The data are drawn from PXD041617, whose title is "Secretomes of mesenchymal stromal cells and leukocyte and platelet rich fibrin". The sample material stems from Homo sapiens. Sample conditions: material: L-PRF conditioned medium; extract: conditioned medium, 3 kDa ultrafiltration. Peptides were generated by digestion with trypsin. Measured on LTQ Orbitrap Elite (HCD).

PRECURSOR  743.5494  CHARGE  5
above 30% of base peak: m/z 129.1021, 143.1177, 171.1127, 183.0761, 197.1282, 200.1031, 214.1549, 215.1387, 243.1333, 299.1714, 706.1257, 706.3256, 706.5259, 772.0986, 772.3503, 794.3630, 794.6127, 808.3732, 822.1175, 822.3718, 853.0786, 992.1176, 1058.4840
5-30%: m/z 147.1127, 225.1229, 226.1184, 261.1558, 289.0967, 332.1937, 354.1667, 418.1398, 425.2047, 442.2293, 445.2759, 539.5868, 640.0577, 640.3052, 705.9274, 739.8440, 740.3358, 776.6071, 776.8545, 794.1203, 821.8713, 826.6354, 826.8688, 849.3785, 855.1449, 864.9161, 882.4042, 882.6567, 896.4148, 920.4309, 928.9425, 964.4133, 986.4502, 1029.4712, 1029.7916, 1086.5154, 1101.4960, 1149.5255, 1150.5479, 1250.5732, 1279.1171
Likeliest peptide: VAQLEAQC[Carbamidomethyl]QEPC[Carbamidomethyl]KDTVQIHDITGKDC[Carbamidomethyl]Q[Deamidated]DIANK
Conf.: good, 95%
Other contenders: none
Modifications: carbamidomethylation on C8, carbamidomethylation on C12, carbamidomethylation on C26 and deamidation on Q27 | Molecular formula: C152H249N45O57S3 | Error: -0.7 ppm | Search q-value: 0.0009 | From protein: Fibrinogen gamma chain (FGG, P02679) | Precursor neutral mass: 3712.711 Da
Peak assignments: y1 = 147.1127 | y2 = 261.1558 | y3 = 332.1937 | y4 = 445.2759 | y7 = 849.3785 | y8 = 964.4133 | y10 = 1149.5255 | y11 = 1250.5732 | y13^2 = 739.8440 | y14^2 = 808.3732 | y15^2 = 864.9161 | y16^2 = 928.9425 | y19^2 = 1086.5154 | y22^2 = 1279.1171 | y22^3 = 853.0786 | y25^3 = 992.1176 | y27^3 = 1058.4840 | y28^3 = 1101.4960 | b2 = 171.1127 | b3 = 299.1714 | y1-H2O = 129.1021 | b16-H2O^2 = 920.4309 | a2 = 143.1177 | int IT-H2O = 197.1282 | int AQ = 200.1031 | int IT = 215.1387 | int LE-H2O = 225.1229 | int LE = 243.1333 | int QC[Carbamidomethyl] = 289.0967 | int C[Carbamidomethyl]QE = 418.1398 | int AQLE = 442.2293